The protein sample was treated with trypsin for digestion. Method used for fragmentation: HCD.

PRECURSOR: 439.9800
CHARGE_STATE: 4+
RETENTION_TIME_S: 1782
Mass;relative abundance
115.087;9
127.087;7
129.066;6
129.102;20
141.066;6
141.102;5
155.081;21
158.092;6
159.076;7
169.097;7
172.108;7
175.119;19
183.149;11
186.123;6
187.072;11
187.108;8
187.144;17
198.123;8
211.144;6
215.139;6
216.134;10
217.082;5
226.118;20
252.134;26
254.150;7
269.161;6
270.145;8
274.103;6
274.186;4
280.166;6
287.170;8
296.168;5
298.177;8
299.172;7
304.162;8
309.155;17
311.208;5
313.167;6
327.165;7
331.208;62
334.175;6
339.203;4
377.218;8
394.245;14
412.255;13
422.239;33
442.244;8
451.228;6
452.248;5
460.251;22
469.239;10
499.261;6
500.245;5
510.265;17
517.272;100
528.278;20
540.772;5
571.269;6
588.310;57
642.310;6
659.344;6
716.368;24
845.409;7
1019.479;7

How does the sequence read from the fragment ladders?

The precursor appears at m/z 439.9800 with charge 4+; its neutral mass is 1755.891 Da.

y series | from C-terminus | start H2O + H+ (19.018):
y1 175.119: +156.101 = R
y2 274.186: +99.067 = V
y3 331.208: +57.022 = G
y4 460.251: +129.043 = E
y5 517.272: +57.021 = G
y6 588.310: +71.038 = A
y7 659.344: +71.034 = A
y8 716.368: +57.024 = G
y9 845.409: +129.041 = E
y11 1019.479: +174.070 = maybe S + S
Step from the final y ion to the whole peptide (MH+): 737.42 = a gap of unknown composition

From the N-terminus, the b series, with one proton (1.007) as its origin:
b2 216.134: +215.127 = perhaps K + S (order unknown)
b3 287.170: +71.036 = A
b? 528.278: +241.108 = a gap of unknown composition

The complement of y 1019.479 lies 210.15 from b 528.278: perhaps L/I + P (order unknown)

Result: [215.127 Da]A[241.108 Da][210.15 Da][174.070 Da]EGAAGEGVR, incomplete where a mass is shown.

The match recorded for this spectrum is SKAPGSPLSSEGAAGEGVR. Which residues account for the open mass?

215.127 = SK (calculated 215.127)
241.108 = PGS (calculated 241.106)
210.15 = PL (calculated 210.137)
174.070 = SS (calculated 174.064)
The peptide's calculated mass is 1755.875 Da.

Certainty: strong, 90%
Identified fragments: 517.272 y5 | 331.208 y3 | 588.310 y6 | 716.368 y8 | 460.251 y4 | 155.081 int. PG | 528.278 b6 | 226.118 int. APG | 175.119 y1 | 510.265 b6-H2O | 183.149 int. PL-CO | 187.072 int. EG | 216.134 b2 | 298.177 int. SPL | 198.123 b2-H2O | 287.170 b3 | 442.244 y4-H2O | 270.145 b3-NH3 | 304.162 b7-H2O(2+) | 845.409 y9 | 127.087 int. PG-CO | 159.076 int. EG-CO | 169.097 int. AP | 1019.479 y11 | 571.269 int. PLSSEG | 313.167 b7(2+) | 211.144 int. PL | 499.261 y5-H2O | 158.092 y1-NH3 | 659.344 y7 | 129.066 int. GA | 274.103 int. SEG | 269.161 b3-H2O | 280.166 int. SPL-H2O | 452.248 int. PGSPL | 540.772 b12-H2O(2+) | 217.082 int. SE | 500.245 y5-NH3 | 141.102 int. AP-CO | 274.186 y2